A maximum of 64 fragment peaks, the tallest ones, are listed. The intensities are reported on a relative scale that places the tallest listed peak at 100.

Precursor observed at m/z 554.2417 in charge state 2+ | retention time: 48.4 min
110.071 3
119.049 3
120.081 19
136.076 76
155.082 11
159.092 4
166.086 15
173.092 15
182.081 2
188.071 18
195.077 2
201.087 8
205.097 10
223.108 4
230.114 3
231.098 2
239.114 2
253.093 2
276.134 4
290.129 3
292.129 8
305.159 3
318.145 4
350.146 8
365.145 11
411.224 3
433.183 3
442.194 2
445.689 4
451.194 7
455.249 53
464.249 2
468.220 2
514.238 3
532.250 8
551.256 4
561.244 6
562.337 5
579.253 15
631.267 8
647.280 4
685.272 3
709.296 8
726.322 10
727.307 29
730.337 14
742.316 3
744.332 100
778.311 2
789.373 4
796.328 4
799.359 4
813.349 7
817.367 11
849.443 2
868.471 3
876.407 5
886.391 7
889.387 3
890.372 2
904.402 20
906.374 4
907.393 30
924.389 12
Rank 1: EAYPDHTQF
Confidence in the match: 99%
Calculated mass: 1106.4669 Da | Precursor error: +1.8 ppm | Cleavages seen: 5 of 8 | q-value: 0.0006 | Source protein: Thymocyte nuclear protein 1 (THYN1, Q9P016) | Organism: Homo sapiens | Order not fixed by the main ion series: E1-A2, H6-Q8
Interpreted peaks: 110.071: imm(H), 120.081: imm(F), 136.076: imm(Y), 166.086: y1, 173.092: a2, 201.087: b2, 230.114: internal TQ, 239.114: internal HT, 253.093: internal DH, 276.134: y2-H2O, 350.146: internal PDH, 445.689: y7-NH3^2+, 451.194: internal PDHT, 514.238: y4-H2O, 532.250: y4, 579.253: internal PDHTQ, 647.280: y5, 726.322: y6-H2O, 727.307: y6-NH3, 744.332: y6, 796.328: b7-H2O, 889.387: y7-H2O, 890.372: y7-NH3, 907.393: y7, 924.389: b8-H2O

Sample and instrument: Organism of origin: Homo sapiens. The sample: material: primary tumor tissue (sigmoid colon); clinical group: colon adenocarcinoma; extract: HLA class I peptides (W6/32 immunoprecipitation). Protease treatment was omitted before the peptides were measured. Measurements were performed with Orbitrap Ascend as the instrument.